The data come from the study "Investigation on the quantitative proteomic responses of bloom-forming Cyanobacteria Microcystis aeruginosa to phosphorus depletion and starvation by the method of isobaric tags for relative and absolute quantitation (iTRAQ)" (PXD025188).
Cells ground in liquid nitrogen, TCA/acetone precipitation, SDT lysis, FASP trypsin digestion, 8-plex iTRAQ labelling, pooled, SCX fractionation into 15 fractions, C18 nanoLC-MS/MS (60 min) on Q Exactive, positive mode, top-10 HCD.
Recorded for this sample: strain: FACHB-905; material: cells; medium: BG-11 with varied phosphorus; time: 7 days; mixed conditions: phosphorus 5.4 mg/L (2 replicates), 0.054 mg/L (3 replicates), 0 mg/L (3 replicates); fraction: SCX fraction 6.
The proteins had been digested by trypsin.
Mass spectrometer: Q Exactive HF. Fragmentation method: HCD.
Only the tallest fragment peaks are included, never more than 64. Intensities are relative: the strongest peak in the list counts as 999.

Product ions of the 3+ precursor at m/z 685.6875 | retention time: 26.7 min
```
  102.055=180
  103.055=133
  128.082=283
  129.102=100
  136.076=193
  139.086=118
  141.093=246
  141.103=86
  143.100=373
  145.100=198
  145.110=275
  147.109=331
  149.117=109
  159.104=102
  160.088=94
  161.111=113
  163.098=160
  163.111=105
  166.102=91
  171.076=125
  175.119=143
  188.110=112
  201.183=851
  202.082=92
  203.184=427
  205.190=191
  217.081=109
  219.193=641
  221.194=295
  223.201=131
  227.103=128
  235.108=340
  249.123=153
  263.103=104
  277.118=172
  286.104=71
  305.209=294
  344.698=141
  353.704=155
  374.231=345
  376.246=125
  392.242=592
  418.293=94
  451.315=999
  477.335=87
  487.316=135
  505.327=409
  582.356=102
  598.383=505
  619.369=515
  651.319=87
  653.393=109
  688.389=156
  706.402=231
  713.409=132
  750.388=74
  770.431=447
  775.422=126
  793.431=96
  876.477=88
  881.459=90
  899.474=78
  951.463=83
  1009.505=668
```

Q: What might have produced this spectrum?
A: [+304.2054]-SINSSTDFEGDFK[+304.2054] 0.99

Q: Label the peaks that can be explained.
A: 102.055 is imm E | 305.209 is tag ion | 392.242 is b1 | 451.315 is y1 | 477.335 is a2 | 487.316 is b2-H2O | 505.327 is b2 | 598.383 is y2 | 619.369 is b3 | 688.389 is b4-H2O | 706.402 is b4 | 713.409 is y3 | 770.431 is y4 | 775.422 is b5-H2O | 793.431 is b5 | 881.459 is y5-H2O | 899.474 is y5 | 1009.505 is b7

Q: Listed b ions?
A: b1, b2, b3, b4, b5 and b7.

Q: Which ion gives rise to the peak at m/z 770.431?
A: m/z 770.431 is y4: the last 4 residues (GDFK), charge 1+.

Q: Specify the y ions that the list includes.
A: y1, y2, y3, y4 and y5.

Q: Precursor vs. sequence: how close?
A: The deviation from the calculated m/z of 685.6879 is -0.5 ppm.